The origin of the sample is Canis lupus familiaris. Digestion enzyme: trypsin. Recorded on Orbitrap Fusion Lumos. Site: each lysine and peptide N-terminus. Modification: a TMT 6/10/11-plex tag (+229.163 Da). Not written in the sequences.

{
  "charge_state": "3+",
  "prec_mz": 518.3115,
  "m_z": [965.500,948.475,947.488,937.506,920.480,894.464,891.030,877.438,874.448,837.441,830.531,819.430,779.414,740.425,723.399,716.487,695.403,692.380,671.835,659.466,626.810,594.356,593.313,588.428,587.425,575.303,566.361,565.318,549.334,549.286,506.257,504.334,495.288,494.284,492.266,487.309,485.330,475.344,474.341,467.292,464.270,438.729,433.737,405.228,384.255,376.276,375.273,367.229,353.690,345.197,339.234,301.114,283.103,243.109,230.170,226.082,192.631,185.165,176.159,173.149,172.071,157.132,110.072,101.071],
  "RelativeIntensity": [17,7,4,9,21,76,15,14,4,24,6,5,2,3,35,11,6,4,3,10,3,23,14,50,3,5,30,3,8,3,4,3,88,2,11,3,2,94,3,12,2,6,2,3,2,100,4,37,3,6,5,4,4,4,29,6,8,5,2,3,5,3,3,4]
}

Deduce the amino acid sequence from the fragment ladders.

The neutral mass of the precursor (m/z 518.3115, 3+) is 1551.913 Da.

Take water plus a proton (19.018) as the start and read the y series from the C-terminus:
y1 376.276: +357.258 = K(+229.16)
y2 475.344: +99.068 = V
y3 588.428: +113.084 = L/I
y4 659.466: +71.038 = A
y5 716.487: +57.021 = G
y6 830.531: +114.044 = N
From the final y ion to the whole peptide (MH+): 722.39 = an unassigned stretch

b series, N-terminal end first, starting from the mass of a proton (1.007):
b1 367.229: +366.222 = H with the terminal +229.16
b2 495.288: +128.059 = Q
b3 594.356: +99.068 = V
b4 723.399: +129.043 = E
b5 837.441: +114.042 = N
b6 894.464: +57.023 = G
b7 965.500: +71.036 = A
The gap from the last b ion to the whole peptide (MH+, less water) is 569.41, which corresponds to an unassigned stretch

The matching sequence is HQVENGALVK, which has a calculated mass of 1551.914 Da. The mass differences alone cannot distinguish L from I.

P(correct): 0.99
Marked peaks: 101.071 [immonium Q], 110.072 [immonium H], 172.071 [int. NG], 230.170 [whole tag], 243.109 [int. NGA], 283.103 [int. ENG-H2O], 301.114 [int. ENG], 339.234 [a1], 353.690 [b4-NH3++], 367.229 [b1], 376.276 [y1], 438.729 [b6-H2O++], 467.292 [a2], 475.344 [y2], 495.288 [b2], 566.361 [a3], 588.428 [y3], 594.356 [b3], 659.466 [y4], 695.403 [a4], 716.487 [y5], 723.399 [b4], 819.430 [b5-H2O], 830.531 [y6], 837.441 [b5], 877.438 [b6-NH3], 894.464 [b6], 937.506 [a7], 947.488 [b7-H2O], 948.475 [b7-NH3], 965.500 [b7]